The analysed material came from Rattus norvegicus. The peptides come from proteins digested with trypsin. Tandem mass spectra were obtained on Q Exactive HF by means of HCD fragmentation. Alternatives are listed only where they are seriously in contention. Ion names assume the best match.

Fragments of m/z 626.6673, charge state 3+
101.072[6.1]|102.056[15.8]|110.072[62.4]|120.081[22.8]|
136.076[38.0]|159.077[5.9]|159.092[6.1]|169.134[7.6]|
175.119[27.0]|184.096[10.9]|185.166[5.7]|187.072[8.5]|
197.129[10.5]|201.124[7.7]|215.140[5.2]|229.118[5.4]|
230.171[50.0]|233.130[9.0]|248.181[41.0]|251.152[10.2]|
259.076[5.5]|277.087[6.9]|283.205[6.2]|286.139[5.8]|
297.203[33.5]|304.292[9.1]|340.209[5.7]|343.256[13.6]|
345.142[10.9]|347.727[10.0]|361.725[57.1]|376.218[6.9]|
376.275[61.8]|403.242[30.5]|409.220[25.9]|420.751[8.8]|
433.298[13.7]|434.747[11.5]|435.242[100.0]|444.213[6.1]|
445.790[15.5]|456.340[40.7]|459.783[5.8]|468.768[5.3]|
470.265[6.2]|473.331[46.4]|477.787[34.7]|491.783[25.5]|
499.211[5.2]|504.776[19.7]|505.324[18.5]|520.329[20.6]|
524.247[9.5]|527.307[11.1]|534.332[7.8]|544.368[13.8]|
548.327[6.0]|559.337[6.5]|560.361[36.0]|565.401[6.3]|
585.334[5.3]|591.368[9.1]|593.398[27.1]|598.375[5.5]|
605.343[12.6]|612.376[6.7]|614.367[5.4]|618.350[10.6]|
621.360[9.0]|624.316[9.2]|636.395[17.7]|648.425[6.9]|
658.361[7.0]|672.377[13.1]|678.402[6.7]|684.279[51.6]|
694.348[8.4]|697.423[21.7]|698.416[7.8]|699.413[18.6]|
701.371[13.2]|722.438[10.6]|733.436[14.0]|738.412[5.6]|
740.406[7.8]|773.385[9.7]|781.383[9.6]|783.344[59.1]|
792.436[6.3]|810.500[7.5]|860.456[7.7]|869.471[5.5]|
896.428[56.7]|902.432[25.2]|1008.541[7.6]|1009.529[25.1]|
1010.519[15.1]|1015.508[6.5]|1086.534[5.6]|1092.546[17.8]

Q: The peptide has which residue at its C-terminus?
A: R (arginine).

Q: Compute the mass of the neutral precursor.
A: Result 1876.980 Da; calc: (m/z − 1.00728) × 3.

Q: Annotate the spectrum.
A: y1 at 175.119, y3 at 409.220, y4 at 524.247, y5 at 684.279, y6 at 783.344, y7 at 896.428, b1 at 343.256, b2 at 456.340, b3 at 593.398, b3 2+ at 297.203, b4 at 722.438, b4 2+ at 361.725, b5 at 869.471, b5 2+ at 435.242, b6 2+ at 491.783, b7 2+ at 548.327, y9-CH4SO at 1092.546, a3 at 565.401, int DA-CO at 159.077, int DA at 187.072, int LH at 251.152, int EM[+15.9949]-H2O at 259.076, int EM[+15.9949] at 277.087, E immonium at 102.056, H immonium at 110.072, Y immonium at 136.076, cleaved tag at 230.171

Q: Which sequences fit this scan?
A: [+229.1629]-LLHEM[+15.9949]ILVC[+57.0215]DAYR [0.99]

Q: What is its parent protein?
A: Coatomer subunit beta (Copb1, P23514), residues 94 to 106.

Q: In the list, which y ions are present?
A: y1, y3, y4, y5, y6 and y7.

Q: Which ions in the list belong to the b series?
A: b1, b2, b3, b4, b5, b6 and b7.